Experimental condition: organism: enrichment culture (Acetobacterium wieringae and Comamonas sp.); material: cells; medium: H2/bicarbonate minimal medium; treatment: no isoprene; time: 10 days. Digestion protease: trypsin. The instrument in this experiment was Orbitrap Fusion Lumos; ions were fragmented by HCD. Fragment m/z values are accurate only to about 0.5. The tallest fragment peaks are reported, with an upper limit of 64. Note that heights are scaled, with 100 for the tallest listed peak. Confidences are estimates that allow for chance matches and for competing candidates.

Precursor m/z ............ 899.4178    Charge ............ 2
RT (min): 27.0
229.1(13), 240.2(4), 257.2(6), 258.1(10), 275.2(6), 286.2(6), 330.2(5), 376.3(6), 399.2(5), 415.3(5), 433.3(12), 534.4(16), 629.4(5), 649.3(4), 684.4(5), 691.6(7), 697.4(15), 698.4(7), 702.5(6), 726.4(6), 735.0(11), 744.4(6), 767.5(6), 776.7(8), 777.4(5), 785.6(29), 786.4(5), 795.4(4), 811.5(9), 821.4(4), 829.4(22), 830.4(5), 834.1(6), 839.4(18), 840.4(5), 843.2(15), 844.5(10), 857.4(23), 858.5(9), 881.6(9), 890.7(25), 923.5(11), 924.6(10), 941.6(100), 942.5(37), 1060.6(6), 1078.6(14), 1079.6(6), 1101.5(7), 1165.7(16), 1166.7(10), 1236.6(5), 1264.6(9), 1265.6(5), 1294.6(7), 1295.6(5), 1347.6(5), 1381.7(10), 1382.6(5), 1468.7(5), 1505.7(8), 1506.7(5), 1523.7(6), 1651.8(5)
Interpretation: LDTSSESHPFYTGTQK (prob. 99%)
Theoretical neutral mass: 1796.8217 Da | Share of listed intensity explained: 85% | Bonds covered: 15 of 15 | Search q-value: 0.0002 | Observed mass: 1796.821 Da
What each peak is:
229.1(13) b2, 240.2(4) n/a, 257.2(6) y2-H2O, 258.1(10) y2-NH3, 275.2(6) y2, 286.2(6) n/a, 330.2(5) b3, 376.3(6) y3, 399.2(5) b4-H2O, 415.3(5) y4-H2O, 433.3(12) y4, 534.4(16) y5, 629.4(5) n/a, 649.3(4) n/a, 684.4(5) n/a, 691.6(7) y12++, 697.4(15) y6, 698.4(7) y6 isotope, 702.5(6) b7-H2O, 726.4(6) n/a, 735.0(11) y13++, 744.4(6) n/a, 767.5(6) n/a, 776.7(8) y14-H2O++, 777.4(5) n/a, 785.6(29) y14++, 786.4(5) n/a, 795.4(4) n/a, 811.5(9) n/a, 821.4(4) n/a, 829.4(22) a8, 830.4(5) n/a, 834.1(6) n/a, 839.4(18) b8-H2O, 840.4(5) b8-H2O isotope, 843.2(15) y15++, 844.5(10) y7, 857.4(23) b8, 858.5(9) b8 isotope, 881.6(9) n/a, 890.7(25) precursor-H2O++, 923.5(11) y8-H2O, 924.6(10) n/a, 941.6(100) y8, 942.5(37) y8 isotope, 1060.6(6) y9-H2O, 1078.6(14) y9, 1079.6(6) y9 isotope, 1101.5(7) b10, 1165.7(16) y10, 1166.7(10) y10 isotope, 1236.6(5) a11, 1264.6(9) b11, 1265.6(5) b11 isotope, 1294.6(7) y11, 1295.6(5) y11 isotope, 1347.6(5) b12-H2O, 1381.7(10) y12, 1382.6(5) y12 isotope, 1468.7(5) y13, 1505.7(8) b14-H2O, 1506.7(5) n/a, 1523.7(6) b14, 1651.8(5) b15